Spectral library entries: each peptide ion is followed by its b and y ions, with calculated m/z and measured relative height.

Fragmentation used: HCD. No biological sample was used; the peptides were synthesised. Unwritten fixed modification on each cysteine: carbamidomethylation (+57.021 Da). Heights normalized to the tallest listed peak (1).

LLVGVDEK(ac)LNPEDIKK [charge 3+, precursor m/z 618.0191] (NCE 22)
pic 227.175 / 0.260 <b2>
pic 326.244 / 0.030 <b3>
pic 685.862 / 0.050 <y11++>
pic 729.414 / 0.020 <y6>
pic 735.396 / 0.040 <y12++>
pic 763.907 / 0.360 <y13++>
pic 813.441 / 1.000 <y14++>
pic 843.457 / 0.020 <y7>
pic 869.983 / 0.070 <y15++>

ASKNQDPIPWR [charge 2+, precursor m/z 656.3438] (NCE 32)
pic 159.076 / 0.010 <b2>
pic 175.119 / 0.120 <y1>
pic 287.171 / 0.040 <b3>
pic 401.214 / 0.080 <b4>
pic 458.251 / 0.430 <y3>
pic 529.273 / 0.030 <b5>
pic 569.288 / 0.020 <b10++>
pic 571.335 / 0.020 <y4>
pic 577.309 / 0.120 <y9++>
pic 620.825 / 0.060 <y10++>
pic 644.300 / 0.170 <b6>
pic 668.388 / 1.000 <y5>
pic 783.415 / 0.120 <y6>
pic 854.437 / 0.070 <b8>
pic 911.473 / 0.130 <y7>
pic 1025.516 / 0.260 <y8>
pic 1153.611 / 0.020 <y9>

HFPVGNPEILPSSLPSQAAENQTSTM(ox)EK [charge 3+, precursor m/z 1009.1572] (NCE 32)
pic 147.113 / 0.040 <y1>
pic 276.155 / 0.040 <y2>
pic 285.135 / 0.190 <b2>
pic 375.190 / 0.040 <b7++>
pic 423.191 / 0.080 <y3>
pic 439.711 / 0.170 <b8++>
pic 481.256 / 0.070 <b4>
pic 496.253 / 0.300 <b9++>
pic 524.238 / 0.110 <y4>
pic 538.277 / 0.040 <b5>
pic 552.795 / 0.120 <b10++>
pic 601.322 / 0.030 <b11++>
pic 611.271 / 0.170 <y5>
pic 613.272 / 0.020 <y11++>
pic 652.320 / 0.410 <b6>
pic 688.354 / 0.050 <b13++>
pic 712.318 / 0.240 <y6>
pic 749.373 / 0.020 <b7>
pic 769.344 / 0.320 <y14++>
pic 825.886 / 0.030 <y15++>
pic 840.377 / 0.060 <y7>
pic 878.416 / 0.440 <b8>
pic 936.486 / 0.020 <b18++>
pic 954.420 / 0.200 <y8>
pic 961.444 / 0.090 <y18++>
pic 991.500 / 0.620 <b9>
pic 1083.462 / 0.180 <y9>
pic 1104.584 / 1.000 <b10>
pic 1154.499 / 0.260 <y10>
pic 1225.536 / 0.180 <y11>
pic 1288.668 / 0.040 <b12>
pic 1375.700 / 0.090 <b13>
pic 1440.627 / 0.050 <y13>
pic 1488.785 / 0.280 <b14>
pic 1537.680 / 0.460 <y14>
pic 1871.965 / 0.020 <b18>
pic 1921.881 / 0.030 <y18>

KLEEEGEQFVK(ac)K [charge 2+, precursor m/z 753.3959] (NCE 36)
pic 147.113 / 0.170 <y1>
pic 242.186 / 0.090 <b2>
pic 317.218 / 1.000 <y2>
pic 371.229 / 0.080 <b3>
pic 416.287 / 0.230 <y3>
pic 472.222 / 0.010 <b8++>
pic 500.271 / 0.040 <b4>
pic 563.355 / 0.200 <y4>
pic 629.314 / 0.070 <b5>
pic 686.336 / 0.050 <b6>
pic 691.414 / 0.070 <y5>
pic 815.378 / 0.150 <b7>
pic 820.456 / 0.030 <y6>
pic 877.478 / 0.190 <y7>
pic 943.437 / 0.240 <b8>
pic 1006.520 / 0.100 <y8>
pic 1090.505 / 0.210 <b9>
pic 1135.563 / 0.110 <y9>
pic 1189.573 / 0.140 <b10>
pic 1264.606 / 0.160 <y10>
pic 1359.679 / 0.020 <b11>
pic 1377.690 / 0.100 <y11>

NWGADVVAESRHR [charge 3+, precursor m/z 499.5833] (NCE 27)
pic 175.119 / 0.050 <y1>
pic 278.159 / 0.020 <y4++>
pic 301.130 / 0.070 <b2>
pic 378.199 / 0.020 <y6++>
pic 427.733 / 0.060 <y7++>
pic 468.279 / 0.010 <y3>
pic 477.267 / 0.080 <y8++>
pic 534.781 / 0.090 <y9++>
pic 570.299 / 0.110 <y10++>
pic 598.810 / 1.000 <y11++>
pic 684.354 / 0.010 <y5>
pic 691.850 / 0.060 <y12++>

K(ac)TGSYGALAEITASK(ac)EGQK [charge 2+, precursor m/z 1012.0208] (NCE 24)
pic 147.113 / 0.060 <y1>
pic 272.160 / 0.210 <b2>
pic 329.182 / 0.090 <b3>
pic 332.193 / 0.160 <y3>
pic 416.214 / 0.160 <b4>
pic 461.235 / 0.170 <y4>
pic 579.277 / 0.190 <b5>
pic 631.341 / 0.130 <y5>
pic 636.299 / 0.050 <b6>
pic 707.336 / 0.220 <b7>
pic 718.373 / 0.360 <y6>
pic 789.410 / 0.340 <y7>
pic 820.420 / 0.310 <b8>
pic 876.444 / 0.110 <y17++>
pic 890.458 / 0.800 <y8>
pic 891.457 / 0.290 <b9>
pic 926.968 / 0.070 <y18++>
pic 1003.542 / 0.800 <y9>
pic 1020.500 / 0.210 <b10>
pic 1132.584 / 0.690 <y10>
pic 1133.584 / 0.320 <b11>
pic 1203.622 / 1.000 <y11>
pic 1234.631 / 0.080 <b12>
pic 1305.668 / 0.020 <b13>
pic 1316.706 / 0.620 <y12>
pic 1387.743 / 0.240 <y13>
pic 1392.701 / 0.020 <b14>
pic 1444.764 / 0.700 <y14>
pic 1607.828 / 0.160 <y15>
pic 1691.849 / 0.020 <b16>
pic 1694.859 / 0.060 <y16>
pic 1751.881 / 0.170 <y17>

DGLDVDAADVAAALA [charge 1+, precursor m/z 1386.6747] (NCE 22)
pic 500.235 / 0.040 <b5>
pic 615.262 / 0.020 <b6>
pic 686.299 / 0.110 <b7>
pic 757.336 / 0.200 <b8>
pic 872.363 / 0.210 <b9>
pic 971.432 / 0.470 <b10>
pic 1042.469 / 0.490 <b11>
pic 1113.506 / 0.570 <b12>
pic 1184.543 / 1.000 <b13>
pic 1297.627 / 0.640 <b14>

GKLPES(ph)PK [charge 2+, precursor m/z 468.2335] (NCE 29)
pic 147.113 / 0.050 <y1>
pic 186.124 / 0.610 <b2>
pic 244.166 / 0.170 <y2>
pic 299.208 / 0.400 <b3>
pic 375.675 / 0.030 <y6++>
pic 411.164 / 0.050 <y3>
pic 637.259 / 1.000 <y5>
pic 750.343 / 0.420 <y6>

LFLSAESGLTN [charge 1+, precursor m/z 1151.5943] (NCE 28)
pic 234.108 / 0.240 <y2>
pic 261.160 / 0.470 <b2>
pic 374.244 / 0.310 <b3>
pic 491.246 / 0.320 <y5>
pic 620.289 / 0.360 <y6>
pic 661.356 / 0.640 <b6>
pic 691.326 / 0.270 <y7>
pic 805.409 / 1.000 <b8>
pic 918.493 / 0.760 <b9>
pic 1019.541 / 0.380 <b10>

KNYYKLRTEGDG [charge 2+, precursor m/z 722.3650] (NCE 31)
pic 243.145 / 0.240 <b2>
pic 406.208 / 0.210 <b3>
pic 519.764 / 0.110 <y9++>
pic 569.272 / 0.120 <b4>
pic 598.825 / 0.070 <b9++>
pic 601.296 / 0.160 <y10++>
pic 634.279 / 0.300 <y6>
pic 658.318 / 0.670 <y11++>
pic 684.849 / 0.310 <b11++>
pic 697.367 / 0.100 <b5>
pic 747.363 / 0.620 <y7>
pic 875.458 / 0.720 <y8>
pic 1038.521 / 1.000 <y9>
pic 1201.585 / 0.780 <y10>
pic 1315.628 / 0.500 <y11>

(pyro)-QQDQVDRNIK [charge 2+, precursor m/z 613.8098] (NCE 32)
pic 147.113 / 1.000 <y1>
pic 240.098 / 0.840 <b2>
pic 260.197 / 0.250 <y2>
pic 355.125 / 0.570 <b3>
pic 372.722 / 0.040 <y6++>
pic 374.240 / 0.120 <y3>
pic 427.194 / 0.080 <b7++>
pic 436.751 / 0.790 <y7++>
pic 483.183 / 0.560 <b4>
pic 494.265 / 0.330 <y8++>
pic 530.341 / 0.690 <y4>
pic 540.757 / 0.100 <b9++>
pic 558.294 / 0.020 <y9++>
pic 582.252 / 0.200 <b5>
pic 645.368 / 0.660 <y5>
pic 697.279 / 0.030 <b6>
pic 744.436 / 0.400 <y6>
pic 853.380 / 0.150 <b7>
pic 872.495 / 0.080 <y7>
pic 967.423 / 0.820 <b8>
pic 987.522 / 0.110 <y8>
pic 1080.507 / 0.420 <b9>

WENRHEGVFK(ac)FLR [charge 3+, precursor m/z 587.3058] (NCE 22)
pic 175.119 / 0.140 <y1>
pic 288.203 / 0.050 <y2>
pic 316.129 / 0.180 <b2>
pic 362.170 / 0.180 <b5++>
pic 376.726 / 0.210 <y5++>
pic 426.691 / 0.650 <b6++>
pic 435.271 / 0.190 <y3>
pic 455.202 / 0.270 <b7++>
pic 504.736 / 1.000 <b8++>
pic 519.293 / 0.130 <y8++>
pic 578.270 / 0.240 <b9++>
pic 605.377 / 0.360 <y4>
pic 663.323 / 0.200 <b10++>
pic 665.873 / 0.070 <y10++>
pic 722.894 / 0.700 <y11++>
pic 736.857 / 0.160 <b11++>
pic 752.445 / 0.730 <y5>
pic 787.415 / 0.430 <y12++>
pic 793.399 / 0.150 <b12++>
pic 851.514 / 0.080 <y6>
pic 908.535 / 0.420 <y7>
pic 1008.465 / 0.060 <b8>
pic 1037.578 / 0.060 <y8>